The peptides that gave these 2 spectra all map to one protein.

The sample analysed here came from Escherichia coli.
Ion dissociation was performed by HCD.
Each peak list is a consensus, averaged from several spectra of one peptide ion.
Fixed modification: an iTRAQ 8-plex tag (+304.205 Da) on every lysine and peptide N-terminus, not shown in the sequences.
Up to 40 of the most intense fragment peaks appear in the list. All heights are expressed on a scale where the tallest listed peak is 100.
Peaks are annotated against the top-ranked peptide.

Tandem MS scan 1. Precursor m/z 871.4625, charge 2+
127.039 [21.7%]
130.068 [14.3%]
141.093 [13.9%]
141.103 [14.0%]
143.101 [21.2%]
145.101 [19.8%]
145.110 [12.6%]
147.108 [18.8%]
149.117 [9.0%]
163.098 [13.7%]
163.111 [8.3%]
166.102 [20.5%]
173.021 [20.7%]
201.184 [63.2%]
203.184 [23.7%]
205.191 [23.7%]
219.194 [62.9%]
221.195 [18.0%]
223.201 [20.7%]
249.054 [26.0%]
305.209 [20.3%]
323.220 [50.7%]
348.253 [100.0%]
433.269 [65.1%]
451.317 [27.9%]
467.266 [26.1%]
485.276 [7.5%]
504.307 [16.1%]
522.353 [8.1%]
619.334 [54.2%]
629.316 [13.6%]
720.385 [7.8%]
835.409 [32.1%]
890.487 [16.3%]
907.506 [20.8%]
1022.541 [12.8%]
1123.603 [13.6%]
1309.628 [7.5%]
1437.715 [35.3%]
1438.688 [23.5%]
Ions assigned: 305.209: cleaved tag, 433.269: b1, 451.317: y1, 504.307: b2, 522.353: y2, 619.334: b3, 720.385: b4, 835.409: b5, 890.487: y5-17, 907.506: y5, 1022.541: y6
Hits:
#1 QADTN[+0.9840]QEQAK (very high, 99%)

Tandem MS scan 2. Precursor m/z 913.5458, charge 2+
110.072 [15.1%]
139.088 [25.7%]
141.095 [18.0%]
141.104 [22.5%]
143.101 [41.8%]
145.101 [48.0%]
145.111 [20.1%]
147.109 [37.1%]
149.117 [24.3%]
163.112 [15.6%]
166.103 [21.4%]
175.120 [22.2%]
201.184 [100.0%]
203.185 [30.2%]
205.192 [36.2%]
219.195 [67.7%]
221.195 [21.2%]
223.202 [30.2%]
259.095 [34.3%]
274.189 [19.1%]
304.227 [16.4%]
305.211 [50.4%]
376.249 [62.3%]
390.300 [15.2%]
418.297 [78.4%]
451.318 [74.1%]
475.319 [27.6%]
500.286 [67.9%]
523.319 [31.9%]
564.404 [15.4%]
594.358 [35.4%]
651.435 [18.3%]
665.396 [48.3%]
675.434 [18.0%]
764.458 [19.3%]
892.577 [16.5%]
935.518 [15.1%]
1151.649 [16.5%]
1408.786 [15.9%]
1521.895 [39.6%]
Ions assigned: 305.211: cleaved tag, 390.300: a1, 418.297: b1, 451.318: y1, 475.319: b2, 564.404: y2, 651.435: y3, 675.434: b4, 892.577: y6, 1151.649: y9, 1408.786: y12
Hits:
#1 LGSIGSDLGASIK (very high, 99%)

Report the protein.
Sec-independent protein translocase protein TatA (tatA, P69428).

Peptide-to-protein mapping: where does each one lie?
LGSIGSDLGASIK (25-37), QADTNQEQAK (68-77).

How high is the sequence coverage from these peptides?
23 of 89 amino acid residues (26%).